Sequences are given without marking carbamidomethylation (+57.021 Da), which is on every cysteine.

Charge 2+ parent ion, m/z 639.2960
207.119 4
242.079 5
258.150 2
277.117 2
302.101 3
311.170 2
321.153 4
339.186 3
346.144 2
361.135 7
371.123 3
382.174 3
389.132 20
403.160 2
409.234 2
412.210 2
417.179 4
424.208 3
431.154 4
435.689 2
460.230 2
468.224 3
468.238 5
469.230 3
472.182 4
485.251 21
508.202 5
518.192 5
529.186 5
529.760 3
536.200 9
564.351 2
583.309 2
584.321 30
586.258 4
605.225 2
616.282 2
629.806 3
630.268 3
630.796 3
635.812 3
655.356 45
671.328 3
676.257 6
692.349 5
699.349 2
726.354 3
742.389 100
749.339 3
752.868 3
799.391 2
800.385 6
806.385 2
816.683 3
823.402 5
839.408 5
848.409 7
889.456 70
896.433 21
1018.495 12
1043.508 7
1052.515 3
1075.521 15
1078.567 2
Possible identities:
1. DSGEFSAVFYR (99%)
Modified residues: none
Theoretical neutral mass: 1276.5724 Da
Precursor mass error: +3.9 ppm
Bonds covered: 7 of 10
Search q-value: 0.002
Order not shown by the fragments: D1-S2, F9-R11
What each peak is: y3 (485.251); y4 (584.321); y5 (655.356); y6 (742.389); y7 (889.456); y8 (1018.495); y9 (1075.521); b4 (389.132); b5 (536.200); y2-NH3 (321.153); y3-NH3 (468.224); b3-H2O (242.079); b4-H2O (371.123); b5-H2O (518.192); b6-H2O (605.225); b7-H2O (676.257); a4 (361.135); a5 (508.202); internal EF (277.117)

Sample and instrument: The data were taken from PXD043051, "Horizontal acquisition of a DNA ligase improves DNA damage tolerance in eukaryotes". This sample is of Adineta vaga origin. Experimental condition: material: whole animal soluble protein extract. Proteins were cut into peptides with trypsin. The mass spectrometer was timsTOF Pro.